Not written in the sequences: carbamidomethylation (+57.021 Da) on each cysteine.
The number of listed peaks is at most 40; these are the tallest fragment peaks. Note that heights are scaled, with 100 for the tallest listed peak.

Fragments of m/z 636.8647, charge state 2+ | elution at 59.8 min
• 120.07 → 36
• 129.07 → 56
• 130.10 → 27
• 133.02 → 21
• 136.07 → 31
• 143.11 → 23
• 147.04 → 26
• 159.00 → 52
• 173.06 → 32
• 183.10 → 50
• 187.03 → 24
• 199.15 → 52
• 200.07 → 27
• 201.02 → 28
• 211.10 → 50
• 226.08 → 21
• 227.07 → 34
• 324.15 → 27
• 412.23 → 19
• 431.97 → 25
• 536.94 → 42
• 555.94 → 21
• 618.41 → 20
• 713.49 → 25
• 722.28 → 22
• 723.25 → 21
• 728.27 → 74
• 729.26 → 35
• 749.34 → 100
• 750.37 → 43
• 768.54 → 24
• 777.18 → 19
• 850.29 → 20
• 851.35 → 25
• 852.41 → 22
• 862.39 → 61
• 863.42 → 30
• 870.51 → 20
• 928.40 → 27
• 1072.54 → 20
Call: AEPILPVGSVYK [90%]
Modified residues: none
Calculated mass: 1271.7125 Da
Error: +1.8 ppm
Cleavages seen: 5 of 11
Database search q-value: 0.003
Precursor neutral mass: 1271.715 Da
Annotation: 129.07 is y1-H2O+ | 136.07 is Imm-Y | 147.04 is y1+ | 173.06 is a2+ | 183.10 is b2-H2O+ | 201.02 is b2+ | 431.97 is y8++ | 536.94 is y10++ | 749.34 is y7+ | 750.37 is y7+ M+1 | 777.18 is b8+ | 862.39 is y8+ | 863.42 is y8+ M+1 | 1072.54 is y10+

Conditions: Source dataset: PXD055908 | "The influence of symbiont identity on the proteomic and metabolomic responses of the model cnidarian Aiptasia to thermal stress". The sample comes from Exaiptasia diaphana. The sample: material: host tissue fraction (symbionts removed). Proteolysis: trypsin. These are HCD spectra acquired on Orbitrap Fusion Lumos. MS2 resolution: low (0.5 m/z tolerance).